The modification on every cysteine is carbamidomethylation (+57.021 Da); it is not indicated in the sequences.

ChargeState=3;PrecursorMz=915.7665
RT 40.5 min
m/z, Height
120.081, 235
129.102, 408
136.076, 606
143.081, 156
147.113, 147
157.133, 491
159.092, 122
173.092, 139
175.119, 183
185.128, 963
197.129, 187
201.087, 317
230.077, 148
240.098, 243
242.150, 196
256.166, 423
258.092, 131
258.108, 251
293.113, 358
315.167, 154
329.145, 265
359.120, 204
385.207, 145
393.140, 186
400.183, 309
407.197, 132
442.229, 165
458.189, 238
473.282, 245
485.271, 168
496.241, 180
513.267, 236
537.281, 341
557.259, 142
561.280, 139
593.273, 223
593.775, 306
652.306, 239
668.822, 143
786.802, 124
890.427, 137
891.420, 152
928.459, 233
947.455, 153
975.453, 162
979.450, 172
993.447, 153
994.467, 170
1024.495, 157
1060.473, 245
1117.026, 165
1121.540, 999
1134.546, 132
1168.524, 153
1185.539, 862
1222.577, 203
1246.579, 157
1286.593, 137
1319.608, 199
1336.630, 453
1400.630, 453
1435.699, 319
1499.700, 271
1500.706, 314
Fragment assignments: 1121.540 = y9-CH4SO | 185.128 = b2 | 1185.539 = y9 | 136.076 = immonium Y | 157.133 = a2 | 1336.630 = y11-CH4SO | 1400.630 = y11 | 256.166 = b3 | 129.102 = y1-H2O | 537.281 = y4 | 1435.699 = y12-CH4SO | 201.087 = internal-AE | 1500.706 = y12 M+1 | 400.183 = internal-AAEQ | 593.775 = y9(2+) M+1 | 1499.700 = y12 | 329.145 = internal-AEQ | 258.108 = internal-EQ | 1060.473 = y17(2+) | 473.282 = y4-CH4SO | 240.098 = internal-EQ-H2O | 652.306 = y5 | 458.189 = internal-NDEV | 513.267 = b5 | 928.459 = y7 | 593.273 = y9(2+) | 359.120 = internal-NDE | 242.150 = internal-QL | 393.140 = internal-YND | 496.241 = b5-NH3 | 485.271 = a5 | 1117.026 = y18(2+) | 442.229 = internal-AEQL | 143.081 = internal-AA | 315.167 = internal-VNT | 1168.524 = y9-NH3 | 230.077 = internal-ND | 147.113 = y1 | 385.207 = b4 | 173.092 = internal-AE-CO | 1286.593 = y10 | 258.092 = internal-PC
Leading candidate: IAAEQLYNDEVVNTPCYIDSM[+15.9949]RK, almost certain
Modified residues: oxidation on M21
Chemical formula: C117H185N31O41S2
Precursor mass error: -0.3 ppm
Bond coverage: 13 of 22
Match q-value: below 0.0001
Source protein: Uncharacterized protein (CTM59_08805, A0A2M8TJW8)
Precursor neutral mass: 2744.278 Da
Residues the ladder does not order: I1-A2, Y7-V11, P15-C16, Y17-I18, S20-R22

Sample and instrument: Species sampled: Prevotella intermedia ATCC 25611 = DSM 20706. Experimental condition: strain: ATCC 25611. Digestion: trypsin. Acquisition instrument: Orbitrap Fusion Lumos.